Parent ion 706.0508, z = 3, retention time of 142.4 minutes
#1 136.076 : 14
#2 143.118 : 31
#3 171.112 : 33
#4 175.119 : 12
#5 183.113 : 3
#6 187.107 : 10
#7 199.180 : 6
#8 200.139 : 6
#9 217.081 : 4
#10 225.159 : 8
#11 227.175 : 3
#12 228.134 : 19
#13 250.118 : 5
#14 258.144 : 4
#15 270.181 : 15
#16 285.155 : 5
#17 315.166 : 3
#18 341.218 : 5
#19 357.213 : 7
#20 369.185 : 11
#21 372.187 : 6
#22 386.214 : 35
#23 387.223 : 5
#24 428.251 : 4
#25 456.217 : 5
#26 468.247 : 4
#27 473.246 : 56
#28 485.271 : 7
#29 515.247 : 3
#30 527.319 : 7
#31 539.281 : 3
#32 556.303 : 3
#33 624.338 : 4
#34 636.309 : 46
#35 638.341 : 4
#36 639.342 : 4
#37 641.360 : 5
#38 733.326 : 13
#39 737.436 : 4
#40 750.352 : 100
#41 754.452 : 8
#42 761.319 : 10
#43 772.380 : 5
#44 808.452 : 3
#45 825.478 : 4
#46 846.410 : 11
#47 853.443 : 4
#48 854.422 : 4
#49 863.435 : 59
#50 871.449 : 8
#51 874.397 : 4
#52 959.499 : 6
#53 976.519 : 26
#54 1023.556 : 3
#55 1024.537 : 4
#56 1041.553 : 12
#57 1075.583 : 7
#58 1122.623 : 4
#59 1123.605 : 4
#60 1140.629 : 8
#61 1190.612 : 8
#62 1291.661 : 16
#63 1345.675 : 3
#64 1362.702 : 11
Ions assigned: 175.119 is y1, 386.214 is y3, 473.246 is y4, 636.309 is y5, 750.352 is y6, 863.435 is y7, 976.519 is y8, 1075.583 is y9, 1190.612 is y10, 1291.661 is y11, 1362.702 is y12, 171.112 is b2, 270.181 is b3, 357.213 is b4, 527.319 is b6, 641.360 is b7, 754.452 is b8, 825.478 is b9, 1041.553 is b11, 1140.629 is b12, 369.185 is y3-NH3, 456.217 is y4-NH3, 733.326 is y6-NH3, 846.410 is y7-NH3, 959.499 is y8-NH3, 1345.675 is y12-NH3, 624.338 is b7-NH3, 808.452 is b9-NH3, 1024.537 is b11-NH3, 1122.623 is b12-H2O, 1123.605 is b12-NH3, 143.118 is a2, 187.107 is int. VS, 199.180 is int. LL-CO, 200.139 is int. LN-CO, 217.081 is int. TD, 227.175 is int. LL, 228.134 is int. LN, 258.144 is int. SGL, 285.155 is int. GLN, 341.218 is int. LNL, 372.187 is int. SGLN, 136.076 is Y immonium
Candidate: GLVSGLNLATDVLLNYSPNR, probability 0.99
Monoisotopic mass: 2115.1324 Da | Explained intensity: 87% | Bonds covered: 16 of 19 | Observed mass: 2115.131 Da | Residues the ladder does not order: G1-L2, G5-L6, P18-N19

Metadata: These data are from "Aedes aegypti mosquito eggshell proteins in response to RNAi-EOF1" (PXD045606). Sample origin: Aedes aegypti aegypti. Sample details: material: eggshell from mature ovarian follicles; extract: 6 M guanidine hydrochloride extraction, gel band; time: 4 days after blood meal. Protein cleavage by trypsin. Instrument of acquisition: Q Exactive Plus.